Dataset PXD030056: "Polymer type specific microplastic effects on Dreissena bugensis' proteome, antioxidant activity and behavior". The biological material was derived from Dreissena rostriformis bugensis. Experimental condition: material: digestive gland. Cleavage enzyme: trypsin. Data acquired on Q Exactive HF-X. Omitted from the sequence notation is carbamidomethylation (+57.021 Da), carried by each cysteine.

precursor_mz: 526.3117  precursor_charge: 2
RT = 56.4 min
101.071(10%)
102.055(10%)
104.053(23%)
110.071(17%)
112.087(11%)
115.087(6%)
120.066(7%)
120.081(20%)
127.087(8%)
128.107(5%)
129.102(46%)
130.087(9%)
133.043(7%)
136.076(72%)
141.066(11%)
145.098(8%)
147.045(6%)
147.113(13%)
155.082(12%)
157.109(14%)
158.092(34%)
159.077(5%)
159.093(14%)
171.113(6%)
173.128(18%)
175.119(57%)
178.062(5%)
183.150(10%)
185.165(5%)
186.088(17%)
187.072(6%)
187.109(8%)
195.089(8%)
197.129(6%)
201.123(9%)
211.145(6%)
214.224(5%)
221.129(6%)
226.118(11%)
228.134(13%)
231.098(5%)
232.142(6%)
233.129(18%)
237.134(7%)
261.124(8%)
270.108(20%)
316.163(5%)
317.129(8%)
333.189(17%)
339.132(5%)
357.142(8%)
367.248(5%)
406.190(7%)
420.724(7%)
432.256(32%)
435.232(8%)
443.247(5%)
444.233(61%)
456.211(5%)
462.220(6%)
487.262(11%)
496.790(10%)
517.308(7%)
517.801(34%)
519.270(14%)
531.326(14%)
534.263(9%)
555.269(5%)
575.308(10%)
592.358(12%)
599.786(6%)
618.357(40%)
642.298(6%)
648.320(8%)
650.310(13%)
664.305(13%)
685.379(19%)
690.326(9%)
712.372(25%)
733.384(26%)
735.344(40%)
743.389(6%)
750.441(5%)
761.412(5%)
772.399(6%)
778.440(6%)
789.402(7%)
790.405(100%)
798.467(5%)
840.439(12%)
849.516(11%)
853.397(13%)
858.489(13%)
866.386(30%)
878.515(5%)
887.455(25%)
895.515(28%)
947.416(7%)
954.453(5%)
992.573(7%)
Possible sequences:
1) RPIPQWVR, 99%
Modified residues: none
Calculated mass: 1050.6087 Da
Error: +0.2 ppm
Explained intensity: 19%
Protein match: Large ribosomal subunit protein eL39 (DPMN_008962, A0A9D4MYR6)
Residues: 21-28
Observed mass: 1050.609 Da
Peptide ends: one end was not made by the enzyme
Ions assigned: [(175.119, "y1"), (685.379, "y5"), (798.467, "y6"), (895.515, "y7"), (367.248, "b3"), (592.358, "b5"), (778.440, "b6"), (157.109, "y1-H2O"), (158.092, "y1-NH3"), (443.247, "y3-NH3"), (237.134, "b2-NH3"), (761.412, "b6-NH3"), (750.441, "a6"), (517.308, "prec-H2O(2+)"), (517.801, "prec-NH3(2+)"), (101.071, "immonium Q"), (112.087, "immonium R-NH3"), (159.093, "immonium W")]